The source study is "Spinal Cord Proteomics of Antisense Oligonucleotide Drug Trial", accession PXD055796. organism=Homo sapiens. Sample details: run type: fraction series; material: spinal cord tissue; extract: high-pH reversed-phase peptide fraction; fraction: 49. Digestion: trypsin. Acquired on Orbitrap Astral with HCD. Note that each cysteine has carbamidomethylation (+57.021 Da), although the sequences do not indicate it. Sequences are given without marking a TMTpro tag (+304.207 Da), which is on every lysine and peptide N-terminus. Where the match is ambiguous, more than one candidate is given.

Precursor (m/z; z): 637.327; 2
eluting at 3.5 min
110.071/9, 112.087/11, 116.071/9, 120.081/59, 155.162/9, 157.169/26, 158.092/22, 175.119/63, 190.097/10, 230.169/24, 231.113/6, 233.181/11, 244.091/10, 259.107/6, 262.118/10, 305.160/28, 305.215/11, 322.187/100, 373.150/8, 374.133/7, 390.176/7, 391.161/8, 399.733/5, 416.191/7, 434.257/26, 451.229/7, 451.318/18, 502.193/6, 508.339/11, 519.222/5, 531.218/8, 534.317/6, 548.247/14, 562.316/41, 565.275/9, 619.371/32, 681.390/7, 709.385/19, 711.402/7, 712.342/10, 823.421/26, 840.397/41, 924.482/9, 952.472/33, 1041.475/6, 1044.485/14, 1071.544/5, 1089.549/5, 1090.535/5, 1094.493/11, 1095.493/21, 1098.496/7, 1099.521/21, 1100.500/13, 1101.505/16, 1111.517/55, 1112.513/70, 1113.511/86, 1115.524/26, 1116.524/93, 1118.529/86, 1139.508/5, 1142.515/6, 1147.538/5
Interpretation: EQFNEFR
Confidence: 99%
Modifications: only the fixed ones
Calculated mass: 1272.6423 Da
Matched intensity: 43%
Taxon: Homo sapiens
Residues whose order the peaks leave open: none
Labelled peaks: imm(R-NH3) = 112.087; imm(F) = 120.081; y(1)-NH3 = 158.092; y(1) = 175.119; y(2)-NH3 = 305.160; cleaved tag = 305.215; y(2) = 322.187; internal FNE-H2O = 373.150; internal QFN = 390.176; internal FNE = 391.161; b(1) = 434.257; y(3) = 451.229; internal QFNE = 519.222; a(2) = 534.317; y(4)-NH3 = 548.247; b(2) = 562.316; y(4) = 565.275; a(3) = 681.390; b(3) = 709.385; y(5) = 712.342; b(4) = 823.421; y(6) = 840.397; b(5) = 952.472; a(6) = 1071.544; b(6) = 1099.521